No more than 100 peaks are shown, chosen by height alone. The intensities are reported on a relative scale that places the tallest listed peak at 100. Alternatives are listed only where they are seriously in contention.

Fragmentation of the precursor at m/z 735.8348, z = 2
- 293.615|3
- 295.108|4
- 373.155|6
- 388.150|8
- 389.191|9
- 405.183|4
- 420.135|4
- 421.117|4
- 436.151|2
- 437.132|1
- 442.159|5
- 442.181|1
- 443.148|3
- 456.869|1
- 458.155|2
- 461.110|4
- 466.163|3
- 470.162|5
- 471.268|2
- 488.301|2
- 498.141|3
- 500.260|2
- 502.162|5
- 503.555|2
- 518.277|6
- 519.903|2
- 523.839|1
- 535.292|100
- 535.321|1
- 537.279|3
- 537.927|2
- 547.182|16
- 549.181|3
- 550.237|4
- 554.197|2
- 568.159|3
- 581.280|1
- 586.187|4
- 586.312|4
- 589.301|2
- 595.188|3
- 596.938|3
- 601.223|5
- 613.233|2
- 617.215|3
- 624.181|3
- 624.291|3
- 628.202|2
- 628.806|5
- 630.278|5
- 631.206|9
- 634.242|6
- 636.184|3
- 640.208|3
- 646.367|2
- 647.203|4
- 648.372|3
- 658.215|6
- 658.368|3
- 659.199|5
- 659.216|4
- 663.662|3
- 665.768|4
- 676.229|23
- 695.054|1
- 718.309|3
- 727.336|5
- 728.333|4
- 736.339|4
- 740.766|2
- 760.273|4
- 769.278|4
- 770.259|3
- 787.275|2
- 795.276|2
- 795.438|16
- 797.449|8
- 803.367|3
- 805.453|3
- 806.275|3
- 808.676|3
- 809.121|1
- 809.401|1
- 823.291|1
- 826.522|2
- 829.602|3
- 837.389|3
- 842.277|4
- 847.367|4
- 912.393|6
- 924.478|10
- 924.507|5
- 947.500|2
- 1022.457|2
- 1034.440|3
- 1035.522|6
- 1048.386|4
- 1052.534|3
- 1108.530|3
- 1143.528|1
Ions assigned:
y4 535.292
y5 +I 648.372
y6 +F 795.438
y7 +E 924.478
y8 +Q 1052.534
b4 547.182
b5 +E 676.229
b6 +F 823.291
y8-NH3 1035.522
b5-H2O 658.215
b5-NH3 659.199
b6-NH3 806.275
b5-H2O 13C 659.216
Peptide call: (ac)-M(ox)DNQEFIPQYK
Confidence in the match: near certain, 99%
Molecular formula: C65H95N15O22S; Calculated monoisotopic mass: 1469.6497 Da; Error: +3.6 ppm; Matched intensity: 41%; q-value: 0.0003; Protein: GTP-binding nuclear protein (PBK173_000210600, A0A0Y9WQS4); Location: 1-11; Taxon: Plasmodium berghei; Precursor neutral mass: 1469.655 Da

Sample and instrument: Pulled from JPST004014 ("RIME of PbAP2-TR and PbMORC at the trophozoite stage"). Taxon: Plasmodium berghei. Rapid immunoprecipitation mass spectrometry of endogenous proteins (RIME): formaldehyde-crosslinked chromatin from trophozoite-stage parasites immunoprecipitated with anti-GFP antibody, followed by LC-MS/MS. Enzyme used for proteolysis: trypsin.